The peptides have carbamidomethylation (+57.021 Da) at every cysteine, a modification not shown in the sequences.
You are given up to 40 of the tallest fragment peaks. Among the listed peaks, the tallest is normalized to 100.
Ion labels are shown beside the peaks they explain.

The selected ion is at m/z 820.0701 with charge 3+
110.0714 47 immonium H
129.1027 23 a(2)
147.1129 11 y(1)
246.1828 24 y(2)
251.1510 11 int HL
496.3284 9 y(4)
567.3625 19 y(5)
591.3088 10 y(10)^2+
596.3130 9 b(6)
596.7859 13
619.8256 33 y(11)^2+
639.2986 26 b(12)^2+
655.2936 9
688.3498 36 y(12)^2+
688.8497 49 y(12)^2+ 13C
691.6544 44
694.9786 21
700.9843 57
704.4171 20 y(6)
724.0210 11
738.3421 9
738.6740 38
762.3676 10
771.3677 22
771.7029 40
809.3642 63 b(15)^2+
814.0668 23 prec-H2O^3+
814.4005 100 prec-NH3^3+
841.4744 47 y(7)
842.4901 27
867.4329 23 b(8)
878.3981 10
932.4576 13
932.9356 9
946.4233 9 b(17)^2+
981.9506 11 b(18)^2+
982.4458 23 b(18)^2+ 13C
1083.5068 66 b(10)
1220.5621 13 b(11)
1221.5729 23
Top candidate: VGNPLDRDTDHGPQN[+0.9840]HHAHLVK
How sure: 90%
Other possibilities: VGNPLDRDTDHGPQ[+0.9840]NHHAHLVK, probability 10%
Modifications: deamidation on N15 | Molecular formula: C104H160N36O34 | Intensity explained: 66% | Cleavages seen: 11 of 21 | Order not shown by the fragments: V1-D6, R7-D8, T9-D10, P13-N15, H19-L20

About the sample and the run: Material from Homo sapiens was analysed. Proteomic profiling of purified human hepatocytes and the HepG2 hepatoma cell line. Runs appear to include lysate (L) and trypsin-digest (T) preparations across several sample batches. Recorded for this sample: method: Q Exactive, LC-MS/MS. Peptides were produced with trypsin as the protease. Ions fragmented via HCD.